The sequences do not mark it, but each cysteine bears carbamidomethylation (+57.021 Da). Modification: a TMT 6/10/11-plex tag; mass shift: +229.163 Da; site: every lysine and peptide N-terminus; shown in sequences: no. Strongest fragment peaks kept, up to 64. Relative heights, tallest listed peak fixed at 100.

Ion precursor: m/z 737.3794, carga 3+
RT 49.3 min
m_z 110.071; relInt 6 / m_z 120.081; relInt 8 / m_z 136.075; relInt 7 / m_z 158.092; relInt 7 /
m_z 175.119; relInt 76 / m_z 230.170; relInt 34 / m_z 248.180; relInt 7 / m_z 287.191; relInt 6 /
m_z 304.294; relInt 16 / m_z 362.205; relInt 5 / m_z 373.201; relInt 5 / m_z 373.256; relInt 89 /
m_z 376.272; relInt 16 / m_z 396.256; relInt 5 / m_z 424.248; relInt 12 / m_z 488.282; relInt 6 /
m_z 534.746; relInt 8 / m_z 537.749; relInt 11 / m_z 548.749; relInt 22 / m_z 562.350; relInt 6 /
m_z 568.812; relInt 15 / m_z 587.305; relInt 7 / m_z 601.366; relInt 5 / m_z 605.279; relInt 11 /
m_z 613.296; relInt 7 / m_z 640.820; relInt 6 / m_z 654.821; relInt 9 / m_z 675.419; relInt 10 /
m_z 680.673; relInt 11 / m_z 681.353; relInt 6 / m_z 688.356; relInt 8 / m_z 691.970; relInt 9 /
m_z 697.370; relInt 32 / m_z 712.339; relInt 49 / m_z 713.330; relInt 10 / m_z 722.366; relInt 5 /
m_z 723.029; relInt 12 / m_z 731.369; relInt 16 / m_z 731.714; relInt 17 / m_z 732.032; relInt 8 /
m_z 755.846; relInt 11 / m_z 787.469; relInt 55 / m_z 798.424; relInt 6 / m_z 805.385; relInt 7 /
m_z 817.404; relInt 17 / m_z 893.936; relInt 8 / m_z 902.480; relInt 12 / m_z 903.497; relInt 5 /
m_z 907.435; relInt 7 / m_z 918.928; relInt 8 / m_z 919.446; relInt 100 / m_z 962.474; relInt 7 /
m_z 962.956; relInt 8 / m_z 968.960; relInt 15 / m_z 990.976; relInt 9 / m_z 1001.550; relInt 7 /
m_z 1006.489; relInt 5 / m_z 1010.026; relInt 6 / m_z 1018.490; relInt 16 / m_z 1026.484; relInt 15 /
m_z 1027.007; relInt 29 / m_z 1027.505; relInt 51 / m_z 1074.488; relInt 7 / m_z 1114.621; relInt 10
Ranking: unknown
Neutral mass: 2209.116 Da

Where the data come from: Origin (species): Rattus norvegicus. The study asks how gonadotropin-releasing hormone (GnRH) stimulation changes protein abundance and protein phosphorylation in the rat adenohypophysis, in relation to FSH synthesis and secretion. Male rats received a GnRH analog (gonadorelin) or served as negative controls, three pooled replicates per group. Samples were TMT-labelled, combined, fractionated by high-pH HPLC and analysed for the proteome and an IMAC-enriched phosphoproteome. Recorded for this sample: material: adenohypophysis; multiplexed conditions: negative control and GnRH (gonadorelin) treated. Digested with trypsin. These are HCD spectra acquired on Q Exactive HF.